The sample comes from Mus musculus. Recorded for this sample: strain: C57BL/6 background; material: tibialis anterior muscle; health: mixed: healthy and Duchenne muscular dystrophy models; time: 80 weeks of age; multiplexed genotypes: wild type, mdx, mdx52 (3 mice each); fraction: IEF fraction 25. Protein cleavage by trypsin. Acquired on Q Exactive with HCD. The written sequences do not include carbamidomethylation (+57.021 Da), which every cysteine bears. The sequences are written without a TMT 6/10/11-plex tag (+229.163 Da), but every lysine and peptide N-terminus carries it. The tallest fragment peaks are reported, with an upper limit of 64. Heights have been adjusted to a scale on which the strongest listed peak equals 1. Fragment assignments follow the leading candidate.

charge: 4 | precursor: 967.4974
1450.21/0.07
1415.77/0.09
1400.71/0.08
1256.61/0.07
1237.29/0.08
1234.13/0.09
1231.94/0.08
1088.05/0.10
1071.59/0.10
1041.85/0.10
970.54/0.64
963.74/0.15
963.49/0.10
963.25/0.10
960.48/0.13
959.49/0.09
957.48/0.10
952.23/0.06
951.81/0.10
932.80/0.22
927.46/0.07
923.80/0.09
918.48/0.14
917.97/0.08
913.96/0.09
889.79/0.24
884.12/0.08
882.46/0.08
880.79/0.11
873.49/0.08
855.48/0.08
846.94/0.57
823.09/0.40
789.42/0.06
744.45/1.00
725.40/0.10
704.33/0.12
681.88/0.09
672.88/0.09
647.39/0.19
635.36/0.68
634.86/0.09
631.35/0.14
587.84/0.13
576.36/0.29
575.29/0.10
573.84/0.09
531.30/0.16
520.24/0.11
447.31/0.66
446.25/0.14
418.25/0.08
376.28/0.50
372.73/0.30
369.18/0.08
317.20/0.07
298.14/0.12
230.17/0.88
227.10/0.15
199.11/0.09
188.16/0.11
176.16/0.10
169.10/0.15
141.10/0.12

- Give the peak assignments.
  141.10: int(PA-CO), 169.10: int(PA), 199.11: int(TP), 227.10: int(PE), 230.17: cleaved tag, 298.14: int(EPA), 317.20: b1, 369.18: int(PAEA), 372.73: y5++, 376.28: y1, 418.25: a2, 446.25: b2, 447.31: y2, 531.30: b5++, 575.29: b3, 576.36: y3, 587.84: b6++, 631.35: b7++, 647.39: y4, 672.88: b8-H2O++, 681.88: b8++, 704.33: b4, 725.40: b9++, 744.45: y5, 823.09: b16+++, 846.94: b11++, 855.48: y6-H2O, 873.49: y6, 882.46: b12++, 889.79: b18+++, 917.97: b13++, 918.48: b13++ 13C, 932.80: b19+++, 963.25: precursor-NH3++++, 963.49: precursor-NH3++++ 13C, 963.74: precursor-NH3++++ 13C2, 970.54: y7, 1041.85: b22+++, 1071.59: y8, 1088.05: y16++, 1234.13: b16++, 1400.71: y11

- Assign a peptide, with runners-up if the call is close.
  SEEEKLSTSQDAACKDAEETPEPAEAK
Certainty: very high, 99%

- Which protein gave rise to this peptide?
  Serine/threonine-protein phosphatase 6 regulatory subunit 3 (Ppp6r3, Q922D4), residues 788 to 814.

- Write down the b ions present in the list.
  b1, b2, b3, b4, b5, b6, b7, b8, b9, b11, b12, b13, b16, b18, b19 and b22.

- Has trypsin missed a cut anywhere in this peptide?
  2, on the C-terminal side of K5 and K15.

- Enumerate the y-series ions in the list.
  y1, y2, y3, y4, y5, y6, y7, y8, y11 and y16.